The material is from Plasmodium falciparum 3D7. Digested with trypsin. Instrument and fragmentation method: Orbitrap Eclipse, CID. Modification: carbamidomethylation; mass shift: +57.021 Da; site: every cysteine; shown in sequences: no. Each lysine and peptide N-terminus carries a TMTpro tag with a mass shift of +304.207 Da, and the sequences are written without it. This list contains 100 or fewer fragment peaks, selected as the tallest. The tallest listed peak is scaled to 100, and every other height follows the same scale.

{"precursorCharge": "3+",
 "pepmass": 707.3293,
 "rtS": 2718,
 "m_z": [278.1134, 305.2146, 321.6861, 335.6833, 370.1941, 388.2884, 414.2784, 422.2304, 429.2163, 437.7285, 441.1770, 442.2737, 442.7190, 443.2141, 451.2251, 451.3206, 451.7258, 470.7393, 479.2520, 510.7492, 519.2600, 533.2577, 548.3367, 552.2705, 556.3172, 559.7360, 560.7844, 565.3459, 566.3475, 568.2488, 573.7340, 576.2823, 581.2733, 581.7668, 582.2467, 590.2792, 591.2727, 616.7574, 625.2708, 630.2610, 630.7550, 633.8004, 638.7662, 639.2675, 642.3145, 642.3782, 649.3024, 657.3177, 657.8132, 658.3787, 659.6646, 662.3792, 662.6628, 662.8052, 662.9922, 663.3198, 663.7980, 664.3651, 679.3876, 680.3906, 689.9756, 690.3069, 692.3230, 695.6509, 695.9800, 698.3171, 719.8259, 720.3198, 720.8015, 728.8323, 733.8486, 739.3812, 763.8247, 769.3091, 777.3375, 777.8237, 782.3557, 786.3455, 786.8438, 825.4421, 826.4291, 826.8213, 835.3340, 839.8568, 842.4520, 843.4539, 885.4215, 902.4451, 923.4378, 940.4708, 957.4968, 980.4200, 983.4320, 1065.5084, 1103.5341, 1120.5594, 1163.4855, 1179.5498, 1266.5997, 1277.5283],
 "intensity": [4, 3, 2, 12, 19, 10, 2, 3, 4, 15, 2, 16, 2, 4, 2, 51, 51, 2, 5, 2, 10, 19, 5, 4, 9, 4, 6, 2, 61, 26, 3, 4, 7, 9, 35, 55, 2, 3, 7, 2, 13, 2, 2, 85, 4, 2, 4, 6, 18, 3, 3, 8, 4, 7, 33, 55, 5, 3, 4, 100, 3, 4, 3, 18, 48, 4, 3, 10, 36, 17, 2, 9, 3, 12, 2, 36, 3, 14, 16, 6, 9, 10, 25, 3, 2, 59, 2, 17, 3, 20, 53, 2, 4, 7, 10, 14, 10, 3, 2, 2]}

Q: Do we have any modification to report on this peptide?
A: Yes. On the peptide: phosphorylation on S4.

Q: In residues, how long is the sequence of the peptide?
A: 11 residues long.

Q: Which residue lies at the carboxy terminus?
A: Lysine (K).

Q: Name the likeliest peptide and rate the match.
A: HNNS(ph)YYNYNDK
Match probability: 0.99
Other contenders: nothing close

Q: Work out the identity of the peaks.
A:
y_1: 451.3206
y_2: 566.3475
y_3: 680.3906
y_4: 843.4539
y_4^2+: 422.2304
y_5: 957.4968
y_5^2+: 479.2520
y_6: 1120.5594
y_6^2+: 560.7844
y_7^2+: 642.3145
y_10^2+: 839.8568
b_1: 442.2737
b_2: 556.3172
b_3^2+: 335.6833
b_6: 1163.4855
b_6^2+: 582.2467
b_7: 1277.5283
b_7^2+: 639.2675
b_8^2+: 720.8015
b_9^2+: 777.8237
b_10^2+: 835.3340
y_2-H2O: 548.3367
y_3-H2O: 662.3792
y_4-H2O: 825.4421
y_4-NH3: 826.4291
y_5-NH3: 940.4708
y_5-NH3^2+: 470.7393
y_6-NH3: 1103.5341
y_6-NH3^2+: 552.2705
y_7-NH3: 1266.5997
y_7-NH3^2+: 633.8004
y_9-H3PO4^2+: 733.8486
b_4-H3PO4: 739.3812
b_4-H3PO4^2+: 370.1941
b_5-H3PO4: 902.4451
b_5-H3PO4^2+: 451.7258
b_6-H3PO4: 1065.5084
b_6-H3PO4^2+: 533.2577
b_6-NH3^2+: 573.7340
b_7-H3PO4: 1179.5498
b_7-H3PO4^2+: 590.2792
b_7-H2O^2+: 630.2610
b_7-NH3^2+: 630.7550
b_9-H3PO4^2+: 728.8323
b_9-NH3^2+: 769.3091
b_10-H3PO4^2+: 786.3455
b_10-NH3^2+: 826.8213
a_1: 414.2784
internal YN: 278.1134
internal YYN: 441.1770
whole tag: 305.2146
b_10-H3PO4^2+ isotope: 786.8438

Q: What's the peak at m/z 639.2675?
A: mz=639.2675; ion=b_7^2+; description=the first 7 residues (HNNSYYN), charge 2+

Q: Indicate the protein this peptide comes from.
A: Protein MAM3, putative (PF3D7_0932100, C0H584), residues 734 to 744.

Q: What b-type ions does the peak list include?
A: b1, b2, b3, b6, b7, b8, b9 and b10.